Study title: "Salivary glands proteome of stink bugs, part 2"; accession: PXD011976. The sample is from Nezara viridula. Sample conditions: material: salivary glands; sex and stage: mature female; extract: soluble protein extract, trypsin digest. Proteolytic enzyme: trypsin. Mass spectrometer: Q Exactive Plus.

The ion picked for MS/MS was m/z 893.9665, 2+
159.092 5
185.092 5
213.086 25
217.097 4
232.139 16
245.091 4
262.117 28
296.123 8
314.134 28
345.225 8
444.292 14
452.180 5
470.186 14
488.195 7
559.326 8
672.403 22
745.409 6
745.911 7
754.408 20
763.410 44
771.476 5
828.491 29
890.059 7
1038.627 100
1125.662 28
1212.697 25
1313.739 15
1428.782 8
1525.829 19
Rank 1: FNPDTSSPLGVLDVIGR - confident
Modified residues: none
Elemental formula: C79H127N21O26
Explained intensity: 91%
Bond coverage: 13 of 16
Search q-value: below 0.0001
Source protein: Golgi resident protein GCP60 (NEZAVI_LOCUS139, A0A9P0DVB2)
Organism: Nezara viridula
Precursor neutral mass: 1785.918 Da
Fragment assignments: 185.09 is internal SP | 213.09 is internal PD | 232.14 is y2 | 245.09 is b2-NH3 | 262.12 is b2 | 296.12 is internal PDT-H2O | 314.13 is internal PDT | 345.23 is y3 | 444.29 is y4 | 488.20 is internal PDTSS | 559.33 is y5 | 672.40 is y6 | 754.41 is y15-H2O^2 | 763.41 is y15^2 | 771.48 is y7 | 828.49 is y8 | 1038.63 is y10 | 1125.66 is y11 | 1212.70 is y12 | 1313.74 is y13 | 1428.78 is y14 | 1525.83 is y15